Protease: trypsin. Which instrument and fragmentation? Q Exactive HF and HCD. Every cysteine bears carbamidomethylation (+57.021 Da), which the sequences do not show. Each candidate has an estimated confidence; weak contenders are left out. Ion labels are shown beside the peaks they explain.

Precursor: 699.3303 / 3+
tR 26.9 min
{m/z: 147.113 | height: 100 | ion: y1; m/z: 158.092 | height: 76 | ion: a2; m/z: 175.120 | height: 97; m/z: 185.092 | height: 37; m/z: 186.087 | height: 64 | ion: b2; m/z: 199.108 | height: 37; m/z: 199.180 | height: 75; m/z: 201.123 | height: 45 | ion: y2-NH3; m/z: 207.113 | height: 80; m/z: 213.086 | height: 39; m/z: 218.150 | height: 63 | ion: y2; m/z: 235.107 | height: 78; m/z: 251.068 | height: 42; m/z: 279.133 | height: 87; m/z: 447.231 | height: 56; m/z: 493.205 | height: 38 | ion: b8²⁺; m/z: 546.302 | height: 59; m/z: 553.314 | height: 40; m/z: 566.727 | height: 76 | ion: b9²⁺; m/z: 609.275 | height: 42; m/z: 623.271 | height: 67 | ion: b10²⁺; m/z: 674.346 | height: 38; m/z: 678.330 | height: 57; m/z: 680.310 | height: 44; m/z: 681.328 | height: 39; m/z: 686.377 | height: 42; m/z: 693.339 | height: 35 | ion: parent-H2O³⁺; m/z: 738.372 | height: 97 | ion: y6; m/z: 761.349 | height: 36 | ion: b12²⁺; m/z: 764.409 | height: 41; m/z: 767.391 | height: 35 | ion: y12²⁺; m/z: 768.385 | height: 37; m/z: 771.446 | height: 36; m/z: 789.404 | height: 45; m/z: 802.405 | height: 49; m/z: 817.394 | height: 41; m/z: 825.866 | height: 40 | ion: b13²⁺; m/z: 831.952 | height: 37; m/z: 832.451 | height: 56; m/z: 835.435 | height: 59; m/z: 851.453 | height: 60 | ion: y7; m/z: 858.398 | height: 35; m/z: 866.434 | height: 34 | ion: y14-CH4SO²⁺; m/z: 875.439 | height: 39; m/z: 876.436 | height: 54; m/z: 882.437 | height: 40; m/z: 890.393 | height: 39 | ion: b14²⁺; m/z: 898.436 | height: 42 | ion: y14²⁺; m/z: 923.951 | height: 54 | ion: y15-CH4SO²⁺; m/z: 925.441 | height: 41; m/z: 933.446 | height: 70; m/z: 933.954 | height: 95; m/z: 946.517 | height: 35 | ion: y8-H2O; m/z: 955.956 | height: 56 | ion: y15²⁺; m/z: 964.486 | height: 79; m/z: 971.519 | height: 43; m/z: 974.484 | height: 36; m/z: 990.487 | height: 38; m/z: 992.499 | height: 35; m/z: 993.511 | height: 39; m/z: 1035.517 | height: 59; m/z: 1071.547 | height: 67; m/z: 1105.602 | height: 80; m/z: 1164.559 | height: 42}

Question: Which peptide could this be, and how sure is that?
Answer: NADFDRHEM[+15.9949]IIYEEVAK - 99%

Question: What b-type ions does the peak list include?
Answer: b2, b8, b9, b10, b12, b13 and b14.

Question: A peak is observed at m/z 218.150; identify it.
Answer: The annotation at m/z 218.150 is y2, which stands for the last 2 residues (AK), charge 1+.

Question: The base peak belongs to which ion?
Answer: The peak at m/z 147.113 belongs to y1, i.e. the last residue (K), charge 1+.